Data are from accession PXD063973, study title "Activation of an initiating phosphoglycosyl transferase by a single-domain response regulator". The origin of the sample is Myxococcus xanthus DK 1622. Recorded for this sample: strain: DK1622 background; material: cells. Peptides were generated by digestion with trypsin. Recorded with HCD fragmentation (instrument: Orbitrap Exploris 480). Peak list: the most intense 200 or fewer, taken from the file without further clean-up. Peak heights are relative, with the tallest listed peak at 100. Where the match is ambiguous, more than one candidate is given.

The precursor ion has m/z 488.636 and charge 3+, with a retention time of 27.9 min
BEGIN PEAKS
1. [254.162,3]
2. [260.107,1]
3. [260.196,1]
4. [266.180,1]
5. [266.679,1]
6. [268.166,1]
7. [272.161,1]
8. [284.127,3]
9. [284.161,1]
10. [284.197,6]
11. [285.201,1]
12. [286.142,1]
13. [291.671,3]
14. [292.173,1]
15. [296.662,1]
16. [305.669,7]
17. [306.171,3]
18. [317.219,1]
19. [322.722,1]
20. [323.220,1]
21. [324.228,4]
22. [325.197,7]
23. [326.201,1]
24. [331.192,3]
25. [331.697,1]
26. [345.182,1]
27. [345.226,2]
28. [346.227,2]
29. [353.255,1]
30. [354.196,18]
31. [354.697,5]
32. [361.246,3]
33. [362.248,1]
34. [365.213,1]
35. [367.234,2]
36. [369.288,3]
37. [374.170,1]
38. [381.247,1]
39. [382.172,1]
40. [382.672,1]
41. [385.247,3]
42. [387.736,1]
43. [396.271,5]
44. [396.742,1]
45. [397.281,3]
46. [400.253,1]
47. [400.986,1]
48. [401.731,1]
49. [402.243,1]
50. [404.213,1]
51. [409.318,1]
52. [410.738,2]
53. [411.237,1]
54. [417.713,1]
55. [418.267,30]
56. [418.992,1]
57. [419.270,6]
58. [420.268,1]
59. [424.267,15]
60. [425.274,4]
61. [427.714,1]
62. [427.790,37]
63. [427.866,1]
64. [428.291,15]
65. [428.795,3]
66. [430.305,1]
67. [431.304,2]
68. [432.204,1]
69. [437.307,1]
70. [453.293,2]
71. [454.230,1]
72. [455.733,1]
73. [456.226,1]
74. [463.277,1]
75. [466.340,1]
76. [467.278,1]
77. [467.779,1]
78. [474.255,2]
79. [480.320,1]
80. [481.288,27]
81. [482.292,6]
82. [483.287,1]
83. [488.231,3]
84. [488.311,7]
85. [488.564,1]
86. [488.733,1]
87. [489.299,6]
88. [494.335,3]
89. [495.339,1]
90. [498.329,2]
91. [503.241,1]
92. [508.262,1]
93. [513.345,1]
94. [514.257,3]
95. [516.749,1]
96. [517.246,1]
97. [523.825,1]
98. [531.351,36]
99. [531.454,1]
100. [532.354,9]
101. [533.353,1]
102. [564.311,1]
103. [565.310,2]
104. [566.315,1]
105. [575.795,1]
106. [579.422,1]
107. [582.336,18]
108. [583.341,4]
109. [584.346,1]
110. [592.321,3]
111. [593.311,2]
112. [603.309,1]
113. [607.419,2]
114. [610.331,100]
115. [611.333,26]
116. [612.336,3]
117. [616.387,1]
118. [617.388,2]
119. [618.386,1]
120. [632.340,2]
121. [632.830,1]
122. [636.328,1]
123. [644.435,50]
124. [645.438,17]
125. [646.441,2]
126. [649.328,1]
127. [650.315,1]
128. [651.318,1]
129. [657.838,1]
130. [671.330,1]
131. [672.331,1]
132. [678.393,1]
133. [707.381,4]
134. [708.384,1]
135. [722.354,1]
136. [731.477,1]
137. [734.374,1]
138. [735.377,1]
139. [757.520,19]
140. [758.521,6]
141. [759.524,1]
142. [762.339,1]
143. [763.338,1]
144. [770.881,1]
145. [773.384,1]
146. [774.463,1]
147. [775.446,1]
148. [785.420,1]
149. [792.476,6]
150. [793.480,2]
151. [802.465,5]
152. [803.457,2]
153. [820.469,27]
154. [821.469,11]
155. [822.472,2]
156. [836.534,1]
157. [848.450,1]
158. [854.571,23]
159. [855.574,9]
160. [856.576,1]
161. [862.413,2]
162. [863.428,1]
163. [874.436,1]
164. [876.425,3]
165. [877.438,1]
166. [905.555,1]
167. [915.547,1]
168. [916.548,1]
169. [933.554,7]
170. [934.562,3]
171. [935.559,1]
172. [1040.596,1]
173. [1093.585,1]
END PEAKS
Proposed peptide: RPAVGEPLLLGITK
Certainty: 0.99
Also possible: none in contention
Mods: none
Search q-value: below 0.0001
From protein: DNA-directed RNA polymerase subunit beta' (rpoC, Q1D7U2)
Protein positions: 1289-1302
Precursor neutral mass: 1462.886 Da
Peak identities: 254.162: b2; 266.180: y5^2; 268.166: PAV internal; 272.161: GIT internal; 284.197: LLG internal; 285.201: LLG internal iso1; 286.142: VGE internal; 296.662: b6-H2O^2; 305.669: b6^2; 306.171: b6^2 iso1; 322.722: y6^2; 324.228: PLL internal; 325.197: b3; 326.201: b3 iso1; 354.196: b7^2; 354.697: b7^2 iso1; 361.246: y3; 362.248: y3 iso1; 385.247: LGIT internal; 396.271: a4; 397.281: LLLG internal; 400.253: y4-H2O; 401.731: b8-H2O^2; 410.738: b8^2; 411.237: b8^2 iso1; 418.267: y4; 419.270: y4 iso1; 424.267: b4; 425.274: b4 iso1; 427.790: y8^2; 428.291: y8^2 iso1; 428.795: y8^2 iso2; 453.293: a5; 454.230: PAVGE internal; 463.277: b5-H2O; 467.278: b9^2; 467.779: b9^2 iso1; 481.288: b5; 482.292: b5 iso1; 494.335: PLLLG internal; 495.339: PLLLG internal iso1; 513.345: y5-H2O; 523.825: b10^2; 531.351: y5; 532.354: y5 iso1; 533.353: y5 iso2; 582.336: a6; 583.341: a6 iso1; 584.346: a6 iso2; 592.321: b6-H2O; 593.311: b6-NH3; 607.419: PLLLGI internal; 610.331: b6; 611.333: b6 iso1; 612.336: b6 iso2; 644.435: y6; 645.438: y6 iso1; 646.441: y6 iso2; 707.381: b7; 708.384: b7 iso1; 757.520: y7; 758.521: y7 iso1; 759.524: y7 iso2; 792.476: a8; 793.480: a8 iso1; 802.465: b8-H2O; 820.469: b8; 821.469: b8 iso1; 822.472: b8 iso2; 854.571: y8; 855.574: y8 iso1; 856.576: y8 iso2; 905.555: a9; 915.547: b9-H2O; 916.548: b9-H2O iso1; 933.554: b9; 934.562: b9 iso1; 935.559: b9 iso2